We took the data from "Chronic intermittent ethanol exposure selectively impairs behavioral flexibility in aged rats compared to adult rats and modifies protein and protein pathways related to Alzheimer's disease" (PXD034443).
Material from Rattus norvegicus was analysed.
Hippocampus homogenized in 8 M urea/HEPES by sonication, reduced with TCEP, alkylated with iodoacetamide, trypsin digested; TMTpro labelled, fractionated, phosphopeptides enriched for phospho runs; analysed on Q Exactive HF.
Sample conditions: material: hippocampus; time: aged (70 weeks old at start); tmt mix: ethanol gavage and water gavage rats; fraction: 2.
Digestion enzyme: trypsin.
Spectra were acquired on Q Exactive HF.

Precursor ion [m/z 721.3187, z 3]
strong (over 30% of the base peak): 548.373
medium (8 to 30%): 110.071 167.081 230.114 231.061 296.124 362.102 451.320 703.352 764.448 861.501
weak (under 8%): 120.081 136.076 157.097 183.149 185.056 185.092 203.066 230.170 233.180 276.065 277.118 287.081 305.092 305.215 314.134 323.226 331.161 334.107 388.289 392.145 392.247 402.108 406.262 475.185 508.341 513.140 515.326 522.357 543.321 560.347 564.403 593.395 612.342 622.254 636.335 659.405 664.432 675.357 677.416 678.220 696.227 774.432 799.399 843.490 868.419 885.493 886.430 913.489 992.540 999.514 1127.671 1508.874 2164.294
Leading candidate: DDMIFEDC(+57.02)GSMPSEPK(+304.21) (confidence 99%)
Mass error: +0.2 ppm; Share of listed intensity explained: 66%; Bond coverage: 10 of 15; Source protein: Sodium/potassium-transporting ATPase subunit beta-1 (Atp1b1, P07340); Protein positions: 119-134
Peak labels: 120.08 is Imm-F; 157.10 is internal PS-CO; 167.08 is internal PS-H2O; 185.09 is internal PS; 203.07 is a2; 231.06 is b2; 276.07 is internal DC(+57.02); 277.12 is internal FE; 287.08 is internal C(+57.02)GS-H2O; 296.12 is internal PSE-H2O; 305.09 is internal C(+57.02)GS; 305.22 is intact tag; 314.13 is internal PSE; 334.11 is a3; 362.10 is b3; 392.15 is internal FED; 451.32 is y1; 475.19 is b4; 548.37 is y2; 622.25 is b5; 659.41 is y3-H2O; 677.42 is y3; 764.45 is y4; 843.49 is y5-H2O; 861.50 is y5; 992.54 is y6